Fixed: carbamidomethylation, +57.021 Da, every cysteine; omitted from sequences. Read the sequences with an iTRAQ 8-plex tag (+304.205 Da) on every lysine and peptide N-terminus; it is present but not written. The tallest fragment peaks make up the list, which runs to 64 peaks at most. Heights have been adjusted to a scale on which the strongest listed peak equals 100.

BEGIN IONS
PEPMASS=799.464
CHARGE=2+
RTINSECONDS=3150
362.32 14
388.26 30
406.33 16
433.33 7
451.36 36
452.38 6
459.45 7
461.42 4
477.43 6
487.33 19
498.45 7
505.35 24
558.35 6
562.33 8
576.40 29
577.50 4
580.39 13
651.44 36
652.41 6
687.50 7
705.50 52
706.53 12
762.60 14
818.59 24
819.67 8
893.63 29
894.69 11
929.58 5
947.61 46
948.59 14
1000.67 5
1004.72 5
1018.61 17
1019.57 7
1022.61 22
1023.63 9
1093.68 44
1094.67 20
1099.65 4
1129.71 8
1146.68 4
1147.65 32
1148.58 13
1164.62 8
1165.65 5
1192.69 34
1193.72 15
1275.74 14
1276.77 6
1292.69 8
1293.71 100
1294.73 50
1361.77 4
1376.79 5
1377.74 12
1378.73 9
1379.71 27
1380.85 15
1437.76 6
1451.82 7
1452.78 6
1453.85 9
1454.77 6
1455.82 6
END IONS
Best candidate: TVAELEAEK
Confidence in the match: high, 99%
Elemental formula: C56[13C]14H120N16[15N]2O23
Monoisotopic mass: 1596.9184 Da
Share of listed intensity explained: 63%
Cleavages seen: 8 of 8
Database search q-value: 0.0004
Observed mass: 1596.913 Da
Fragment matches: 406.33: b1, 433.33: y1-H2O, 451.36: y1, 452.38: y1 M+1, 477.43: a2, 487.33: b2-H2O, 505.35: b2, 558.35: b3-H2O, 562.33: y2-H2O, 576.40: b3, 577.50: b3 M+1, 580.39: y2, 651.44: y3, 652.41: y3 M+1, 687.50: b4-H2O, 705.50: b4, 706.53: b4 M+1, 818.59: b5, 819.67: b5 M+1, 893.63: y5, 894.69: y5 M+1, 929.58: b6-H2O, 947.61: b6, 948.59: b6 M+1, 1000.67: b7-H2O, 1004.72: y6-H2O, 1018.61: b7, 1019.57: b7 M+1, 1022.61: y6, 1023.63: y6 M+1, 1093.68: y7, 1094.67: y7 M+1, 1129.71: b8-H2O, 1147.65: b8, 1148.58: b8 M+1, 1192.69: y8, 1193.72: y8 M+1

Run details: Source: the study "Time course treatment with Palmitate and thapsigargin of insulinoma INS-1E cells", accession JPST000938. Sample species: Rattus rattus. Proteins digested, iTRAQ 8-plex labelled, pooled, fractionated by liquid chromatography (fractions each run separately), analysed by LC-MS/MS on LTQ Orbitrap Velos. Recorded for this sample: material: INS-1E insulinoma cells; strain: INS-1E. Enzyme: trypsin. Spectra were recorded on LTQ Orbitrap Velos using CID fragmentation. The fragment scans are low resolution (about ±0.5 m/z).